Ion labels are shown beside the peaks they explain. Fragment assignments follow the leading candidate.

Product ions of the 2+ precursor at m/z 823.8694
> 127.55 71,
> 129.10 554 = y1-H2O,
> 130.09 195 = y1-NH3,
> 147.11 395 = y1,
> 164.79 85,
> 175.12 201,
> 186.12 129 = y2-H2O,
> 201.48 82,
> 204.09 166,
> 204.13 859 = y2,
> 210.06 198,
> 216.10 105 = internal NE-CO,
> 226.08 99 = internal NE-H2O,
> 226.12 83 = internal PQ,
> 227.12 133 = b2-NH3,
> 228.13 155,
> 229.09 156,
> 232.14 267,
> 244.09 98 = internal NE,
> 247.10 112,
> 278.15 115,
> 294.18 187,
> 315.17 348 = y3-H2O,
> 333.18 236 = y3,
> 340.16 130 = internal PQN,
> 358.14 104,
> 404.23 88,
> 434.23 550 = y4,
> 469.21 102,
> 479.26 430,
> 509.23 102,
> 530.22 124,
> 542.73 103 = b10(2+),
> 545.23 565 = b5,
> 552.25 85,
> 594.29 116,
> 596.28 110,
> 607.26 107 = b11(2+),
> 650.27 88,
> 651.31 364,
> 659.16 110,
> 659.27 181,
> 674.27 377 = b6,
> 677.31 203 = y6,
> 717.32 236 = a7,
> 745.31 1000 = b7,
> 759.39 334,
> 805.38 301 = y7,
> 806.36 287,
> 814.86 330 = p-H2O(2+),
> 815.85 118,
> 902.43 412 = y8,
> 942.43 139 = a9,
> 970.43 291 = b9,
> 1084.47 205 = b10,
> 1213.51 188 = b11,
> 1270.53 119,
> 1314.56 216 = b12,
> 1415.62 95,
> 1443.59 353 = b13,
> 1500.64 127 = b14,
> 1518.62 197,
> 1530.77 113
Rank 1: SREGDEAPQNETEGK
How sure: very high
Mods: none
Theoretical neutral mass: 1645.7180 Da
Share of listed intensity explained: 64%
Backbone bonds with an ion: 10 of 14
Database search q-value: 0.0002
Observed mass: 1645.724 Da

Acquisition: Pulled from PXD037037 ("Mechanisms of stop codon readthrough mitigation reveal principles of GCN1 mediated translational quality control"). Species listed for the study: Caenorhabditis elegans and Homo sapiens. The study examines how metazoan cells clear proteins made by stop codon readthrough into the 3′UTR, involving the BAG6 chaperone complex and the ribosome collision sensor GCN1. Proteomics covers affinity pull-downs (GFP-Trap interactome and mRNA pull-down of a YFP reporter) from C. elegans and samples from human HEK293 cells. Digestion protease: trypsin. Instrument used: Q Exactive HF. Fragmentation used: HCD.